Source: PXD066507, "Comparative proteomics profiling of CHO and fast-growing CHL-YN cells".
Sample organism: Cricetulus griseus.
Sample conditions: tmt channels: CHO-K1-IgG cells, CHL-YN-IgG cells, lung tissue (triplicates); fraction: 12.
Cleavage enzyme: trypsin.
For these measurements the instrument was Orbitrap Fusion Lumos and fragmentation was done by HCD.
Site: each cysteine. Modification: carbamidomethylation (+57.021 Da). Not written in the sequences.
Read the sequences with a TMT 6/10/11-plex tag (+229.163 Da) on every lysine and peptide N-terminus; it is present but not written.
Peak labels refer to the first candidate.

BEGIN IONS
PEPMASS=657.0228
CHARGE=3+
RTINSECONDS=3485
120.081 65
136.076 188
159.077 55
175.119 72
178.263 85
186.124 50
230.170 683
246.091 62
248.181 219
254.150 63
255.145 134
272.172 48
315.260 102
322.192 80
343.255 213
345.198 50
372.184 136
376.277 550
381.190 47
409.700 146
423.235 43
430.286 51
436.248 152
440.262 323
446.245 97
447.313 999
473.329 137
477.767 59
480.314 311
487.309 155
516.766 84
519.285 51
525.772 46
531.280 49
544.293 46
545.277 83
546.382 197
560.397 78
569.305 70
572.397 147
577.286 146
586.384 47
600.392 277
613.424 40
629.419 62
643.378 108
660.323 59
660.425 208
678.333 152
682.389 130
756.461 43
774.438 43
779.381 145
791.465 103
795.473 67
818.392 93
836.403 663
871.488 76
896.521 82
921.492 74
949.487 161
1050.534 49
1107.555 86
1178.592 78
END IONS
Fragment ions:
376.277  y1
447.313  y2
546.382  y3
660.425  y4
791.465  y5
345.198  b1
446.245  b2
577.286  b3
678.333  b4
779.381  b5
836.403  b6
949.487  b7
1050.534  b8
1107.555  b9
1178.592  b10
430.286  y2-NH3
774.438  y5-NH3
660.323  b4-H2O
818.392  b6-H2O
921.492  a7
159.077  int. TG
246.091  int. MN
230.170  intact tag
Peptide: DTMTTGLTGAMNVAK - near certain, 99%
PTMs: only the fixed ones | Formula: C77[13C]8H147N19[15N]2O27S2 | Precursor error: +2.0 ppm | Explained intensity: 52% | Backbone bonds with an ion: 14 of 14 | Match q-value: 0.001 | Protein: Perilipin-4 (Plin4, A0A3L7HKZ8) | Position in protein: 661-675 | Neutral mass: 1968.047 Da | Residues the ladder does not order: none